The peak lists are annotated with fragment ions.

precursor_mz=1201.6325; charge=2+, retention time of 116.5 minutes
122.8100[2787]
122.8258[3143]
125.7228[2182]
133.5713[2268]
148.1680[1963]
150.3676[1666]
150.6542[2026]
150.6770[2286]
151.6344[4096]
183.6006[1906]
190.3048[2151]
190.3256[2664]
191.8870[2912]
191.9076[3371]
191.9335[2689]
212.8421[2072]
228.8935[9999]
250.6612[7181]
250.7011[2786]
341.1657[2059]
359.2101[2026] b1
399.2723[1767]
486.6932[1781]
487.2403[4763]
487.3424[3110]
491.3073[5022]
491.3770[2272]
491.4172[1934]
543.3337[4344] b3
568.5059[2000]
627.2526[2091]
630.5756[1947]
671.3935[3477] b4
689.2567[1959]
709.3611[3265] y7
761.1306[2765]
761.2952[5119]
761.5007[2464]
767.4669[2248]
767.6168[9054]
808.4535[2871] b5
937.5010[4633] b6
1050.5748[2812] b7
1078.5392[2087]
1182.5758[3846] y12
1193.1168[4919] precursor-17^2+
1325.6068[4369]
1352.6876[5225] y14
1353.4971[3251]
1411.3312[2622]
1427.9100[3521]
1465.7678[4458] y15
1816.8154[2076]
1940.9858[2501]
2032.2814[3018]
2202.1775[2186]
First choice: [TMT6plex]-EALQHELGISSIGEGFGTATR [fairly confident, 90%]
Modifications: a TMT 6/10/11-plex tag on the N-terminus | Molecular formula: C101[13C]4H169N28[15N]O35 | Precursor mass error: +2.7 ppm | Cleavages seen: 8 of 20 | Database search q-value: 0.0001 | Order not fixed by the main ion series: A2-L3, G8-I9, S10-E14, G15-R21

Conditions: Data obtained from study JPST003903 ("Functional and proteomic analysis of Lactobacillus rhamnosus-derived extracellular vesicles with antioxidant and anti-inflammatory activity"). Species sampled: Lacticaseibacillus rhamnosus. The sample: strain: BS-Pro-8 (KCTC 15876BP); material: bacterial vesicles (extracellular vesicles and cell-derived vesicles, pooled); method: TMT 6-plex, nano-LC C18, Orbitrap Exploris 480; tmt channels: extracellular vesicles and cell-derived vesicles. The proteins were cleaved with trypsin. Fragmented by HCD.